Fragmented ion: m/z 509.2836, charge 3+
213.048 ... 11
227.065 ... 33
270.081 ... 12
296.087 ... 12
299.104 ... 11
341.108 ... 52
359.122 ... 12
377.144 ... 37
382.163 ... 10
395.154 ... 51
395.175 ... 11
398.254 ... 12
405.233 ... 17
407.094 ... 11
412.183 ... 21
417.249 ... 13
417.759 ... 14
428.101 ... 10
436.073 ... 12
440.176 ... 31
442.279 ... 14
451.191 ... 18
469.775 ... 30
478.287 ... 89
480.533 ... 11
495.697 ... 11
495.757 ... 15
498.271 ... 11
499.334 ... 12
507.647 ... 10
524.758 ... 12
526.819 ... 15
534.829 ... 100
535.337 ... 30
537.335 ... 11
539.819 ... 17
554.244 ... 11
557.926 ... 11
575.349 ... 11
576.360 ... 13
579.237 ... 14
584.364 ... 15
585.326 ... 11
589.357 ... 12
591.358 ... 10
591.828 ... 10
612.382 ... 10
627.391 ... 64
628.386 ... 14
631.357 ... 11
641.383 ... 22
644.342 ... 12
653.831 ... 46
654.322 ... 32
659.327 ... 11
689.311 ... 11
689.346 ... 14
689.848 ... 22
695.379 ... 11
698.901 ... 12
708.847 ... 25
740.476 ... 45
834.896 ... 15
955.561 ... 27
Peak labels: y9^2 534.83, y8^2 478.29, y5 627.39, b3-H2O 341.11, y6 740.48, b2-H2O 227.07, b4-H2O 440.18, y8-NH3^2 469.78, y8 955.56, y11^2 641.38, y10^2 584.36, b3 359.12, y12^2 698.90, y4 499.33, b5-NH3 554.24
Best match: EDNVISQIQRPVK
Chance of being right: 99%
Monoisotopic mass: 1524.8260 Da
Mass error: +1.9 ppm
Matched intensity: 42%
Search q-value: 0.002
Precursor neutral mass: 1524.829 Da
Order taken from the database: S6-Q7, R10-K13

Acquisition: Measurements were performed with timsTOF Pro as the instrument.